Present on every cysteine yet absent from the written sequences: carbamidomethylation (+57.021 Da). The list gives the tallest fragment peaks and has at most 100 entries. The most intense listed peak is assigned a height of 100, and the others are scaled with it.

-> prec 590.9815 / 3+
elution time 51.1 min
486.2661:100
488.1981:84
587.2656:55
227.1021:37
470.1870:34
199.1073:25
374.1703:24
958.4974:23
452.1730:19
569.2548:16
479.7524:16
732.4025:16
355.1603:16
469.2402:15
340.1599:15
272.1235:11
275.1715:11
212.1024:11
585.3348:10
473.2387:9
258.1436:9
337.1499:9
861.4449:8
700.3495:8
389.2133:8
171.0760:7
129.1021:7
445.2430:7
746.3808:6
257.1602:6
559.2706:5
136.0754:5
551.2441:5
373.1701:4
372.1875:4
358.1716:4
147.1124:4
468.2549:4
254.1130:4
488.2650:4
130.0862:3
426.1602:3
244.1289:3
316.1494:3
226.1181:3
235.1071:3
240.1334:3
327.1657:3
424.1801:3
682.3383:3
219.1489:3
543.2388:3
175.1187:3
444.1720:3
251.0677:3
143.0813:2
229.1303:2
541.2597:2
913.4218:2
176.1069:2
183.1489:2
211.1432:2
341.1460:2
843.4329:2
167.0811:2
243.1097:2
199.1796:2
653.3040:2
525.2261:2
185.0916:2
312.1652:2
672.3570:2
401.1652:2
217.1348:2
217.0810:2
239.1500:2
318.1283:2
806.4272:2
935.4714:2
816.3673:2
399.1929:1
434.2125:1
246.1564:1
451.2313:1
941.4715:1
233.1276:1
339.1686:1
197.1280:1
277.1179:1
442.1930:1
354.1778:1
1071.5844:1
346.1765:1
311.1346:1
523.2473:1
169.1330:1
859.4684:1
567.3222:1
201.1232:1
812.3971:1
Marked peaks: 147.1124: y1; 275.1715: y2; 389.2133: y3; 486.2661: y4; 585.3348: y5; 732.4025: y6; 861.4449: y7; 958.4974: y8; 479.7524: y8^2; 1071.5844: y9; 171.0760: b2; 272.1235: b3; 373.1701: b4; 488.1981: b5; 587.2656: b6; 700.3495: b7; 129.1021: y1-H2O; 130.0862: y1-NH3; 257.1602: y2-H2O; 258.1436: y2-NH3; 372.1875: y3-NH3; 468.2549: y4-H2O; 469.2402: y4-NH3; 843.4329: y7-H2O; 941.4715: y8-NH3; 254.1130: b3-H2O; 355.1603: b4-H2O; 470.1870: b5-H2O; 569.2548: b6-H2O; 682.3383: b7-H2O; 143.0813: a2; 244.1289: a3; 559.2706: a6; 672.3570: a7; 169.1330: int VP-CO; 183.1489: int LP-CO; 197.1280: int VP; 199.1073: int PE-CO; 211.1432: int LP; 212.1024: int PN; 217.0810: int TD; 227.1021: int PE; 243.1097: int NQ; 277.1179: int EF; 316.1494: int TDV; 318.1283: int TTD; 340.1599: int PNQ; 374.1703: int PEF; 473.2387: int PEFV
Rank 1: (+26)-SGTTDVILPEFVPNQK
Reliability: 90%
Modifications: an acetaldehyde adduct on the N-terminus; Calculated monoisotopic mass: 1769.9200 Da; Precursor mass error: +1.5 ppm; Share of listed intensity explained: 82%; Bond coverage: 14 of 15; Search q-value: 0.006

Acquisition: Recorded for this sample: organism: Heteractis magnifica; material: tentacle tissue. The protein sample was treated with trypsin for digestion. The peptide ions were fragmented by HCD; the mass spectrometer was Q Exactive.